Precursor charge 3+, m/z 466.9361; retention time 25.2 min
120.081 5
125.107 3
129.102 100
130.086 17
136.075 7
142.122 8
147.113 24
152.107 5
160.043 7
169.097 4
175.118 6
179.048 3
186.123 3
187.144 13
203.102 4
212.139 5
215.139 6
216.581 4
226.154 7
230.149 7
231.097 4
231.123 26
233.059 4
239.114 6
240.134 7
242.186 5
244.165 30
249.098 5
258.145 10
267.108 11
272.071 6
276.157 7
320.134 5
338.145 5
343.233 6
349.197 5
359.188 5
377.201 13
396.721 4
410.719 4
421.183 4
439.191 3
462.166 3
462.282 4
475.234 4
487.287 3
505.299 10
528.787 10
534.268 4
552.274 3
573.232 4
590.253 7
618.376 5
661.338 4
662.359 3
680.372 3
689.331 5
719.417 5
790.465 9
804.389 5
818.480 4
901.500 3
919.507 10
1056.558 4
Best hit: LTKHEATLKTEK, 0.99
Modified residues: none
Molecular formula: C61H107N17O20
Error: -1.0 ppm
Intensity explained: 53%
Backbone bonds with an ion: 10 of 11
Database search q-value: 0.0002
Measured neutral mass: 1397.786 Da
Interpreted peaks:
ion	m/z
y1-H2O	129.102
y1-NH3	130.086
y1	147.113
a2	187.144
b2	215.139
y2-H2O	258.145
y2	276.157
internal-HEA-H2O	320.134
internal-HEA	338.145
b3	343.233
y3-H2O	359.188
y3	377.201
internal-HEAT	439.191
b4-H2O	462.282
y4-H2O	487.287
y4	505.299
y9++	528.787
y5	618.376
b6-H2O	662.359
b6	680.372
y7	790.465
y8-H2O	901.500
y8	919.507
y9	1056.558

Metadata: Sample details: material: conidial surface peptides (trypsin shaving); medium: potato dextrose agar. Protease for the digest: trypsin. MS used: Q Exactive HF.